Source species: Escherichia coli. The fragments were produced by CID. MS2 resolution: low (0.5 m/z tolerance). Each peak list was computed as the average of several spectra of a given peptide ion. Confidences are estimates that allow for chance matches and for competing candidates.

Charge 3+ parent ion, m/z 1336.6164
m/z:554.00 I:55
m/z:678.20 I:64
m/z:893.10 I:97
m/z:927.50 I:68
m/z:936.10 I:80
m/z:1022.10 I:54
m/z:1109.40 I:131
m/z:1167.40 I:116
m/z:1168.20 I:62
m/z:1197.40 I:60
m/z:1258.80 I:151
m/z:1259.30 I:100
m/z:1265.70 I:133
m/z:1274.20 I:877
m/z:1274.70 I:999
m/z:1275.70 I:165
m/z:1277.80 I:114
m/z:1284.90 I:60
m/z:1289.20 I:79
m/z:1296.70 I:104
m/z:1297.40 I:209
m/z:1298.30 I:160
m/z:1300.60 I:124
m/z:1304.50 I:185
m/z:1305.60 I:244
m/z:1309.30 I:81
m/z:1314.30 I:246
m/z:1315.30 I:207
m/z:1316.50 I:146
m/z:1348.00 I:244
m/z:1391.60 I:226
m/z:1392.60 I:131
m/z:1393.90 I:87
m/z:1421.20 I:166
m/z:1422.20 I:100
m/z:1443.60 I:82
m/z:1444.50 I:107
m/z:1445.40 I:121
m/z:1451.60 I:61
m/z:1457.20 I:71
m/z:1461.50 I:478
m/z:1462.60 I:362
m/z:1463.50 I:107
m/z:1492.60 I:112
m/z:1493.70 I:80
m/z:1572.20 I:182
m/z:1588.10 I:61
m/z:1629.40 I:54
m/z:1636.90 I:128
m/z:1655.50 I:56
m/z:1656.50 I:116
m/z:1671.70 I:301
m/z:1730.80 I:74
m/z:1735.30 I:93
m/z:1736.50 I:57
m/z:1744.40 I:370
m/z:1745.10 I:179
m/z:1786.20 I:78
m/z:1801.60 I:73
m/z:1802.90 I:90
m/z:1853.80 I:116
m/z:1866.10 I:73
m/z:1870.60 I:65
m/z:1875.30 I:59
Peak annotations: 1274.20 [y23^2], 1461.50 [b13], 1462.60 [b13 isotope], 1671.70 [y30^2], 1314.30 [b12], 1348.00 [y24^2], 1391.60 [y13], 1297.40 [b12-17], 1315.30 [b12 isotope], 1304.50 [y12], 1421.20 [y25^2], 1298.30 [b12-17 isotope], 1258.80 [b22^2], 1392.60 [y13 isotope], 1853.80 [y17-17], 1167.40 [b11], 1492.60 [y14], 1444.50 [b13-17], 1443.60 [b13-18], 1309.30 [b23^2], 1493.70 [y14 isotope], 936.10 [y17^2], 1870.60 [y17], 678.20 [y6], 1655.50 [y15], 554.00 [b5]
Best candidate: NPQVDIAEDNAFFPSEYSLSQYTSPVSDLDGVDYPK
Confidence in the match: 90%
PTMs: none; Elemental formula: C179H259N41O64; Calculated monoisotopic mass: 4006.8273 Da; Explained intensity: 50%; Bonds covered: 11 of 35; Protein: Protein/nucleic acid deglycase 1 (hchA, P31658); Order not fixed by the main ion series: N1-D5, A7-A11, P14-L19, S20-Q21, P25-D30, G31-K36